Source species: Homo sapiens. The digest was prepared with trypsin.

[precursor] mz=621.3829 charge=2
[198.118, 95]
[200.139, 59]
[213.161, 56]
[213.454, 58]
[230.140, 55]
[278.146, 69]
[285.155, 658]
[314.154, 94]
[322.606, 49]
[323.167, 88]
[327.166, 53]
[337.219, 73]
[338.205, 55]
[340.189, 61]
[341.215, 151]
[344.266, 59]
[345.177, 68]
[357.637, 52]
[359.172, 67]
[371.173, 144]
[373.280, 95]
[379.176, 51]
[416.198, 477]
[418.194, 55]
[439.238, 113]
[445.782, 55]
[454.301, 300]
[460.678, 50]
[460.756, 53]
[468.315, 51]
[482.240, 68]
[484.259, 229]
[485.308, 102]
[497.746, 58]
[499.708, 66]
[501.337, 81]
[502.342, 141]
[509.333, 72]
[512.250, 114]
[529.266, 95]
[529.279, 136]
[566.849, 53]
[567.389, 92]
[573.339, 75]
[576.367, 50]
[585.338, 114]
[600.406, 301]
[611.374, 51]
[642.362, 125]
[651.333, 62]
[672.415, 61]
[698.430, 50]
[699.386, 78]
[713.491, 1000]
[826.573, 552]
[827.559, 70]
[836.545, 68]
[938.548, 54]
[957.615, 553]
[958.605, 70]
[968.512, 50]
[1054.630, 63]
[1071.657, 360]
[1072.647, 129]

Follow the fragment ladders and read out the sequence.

The precursor ion at m/z 621.3829 carries charge 2+, so its neutral mass is 1240.751 Da.

Here is the y series, read from the C-terminus and starting from water plus a proton (19.018):
y? 373.280: +354.262 = a stretch that the mass alone does not identify
y? 501.337: +128.057 = Q
y? 600.406: +99.069 = V
y? 713.491: +113.085 = L/I
y? 826.573: +113.082 = L/I
y? 957.615: +131.042 = M
y? 1071.657: +114.042 = N
Gap between the last y ion and the whole peptide (MH+): 170.10 = L/I with the terminal +57.02

b ions in order from the N-terminus, measured from a proton (1.007):
b2 285.155: +284.148 = a gap (could be Q + R, in either order)
b3 416.198: +131.043 = M
b4 529.279: +113.081 = L/I
b5 642.362: +113.083 = L/I

So far the sequence reads [+57.0215]-LNMLLVQ(354.262 Da), with masses in place of the unread parts. I and L are not distinguished.

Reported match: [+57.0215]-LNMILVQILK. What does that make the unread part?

- ILK: calculated 354.263, observed 354.262
Peptide mass: 1240.758 Da (calculated).

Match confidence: probable
Fragment ions: {"213.161": "internal-LV", "285.155": "b2", "341.215": "internal-LVQ", "359.172": "internal-NMI", "373.280": "y3", "416.198": "b3", "454.301": "internal-ILVQ", "501.337": "y4", "512.250": "b4-NH3", "529.279": "b4", "600.406": "y5", "642.362": "b5", "713.491": "y6", "826.573": "y7", "957.615": "y8", "1054.630": "y9-NH3", "1071.657": "y9"}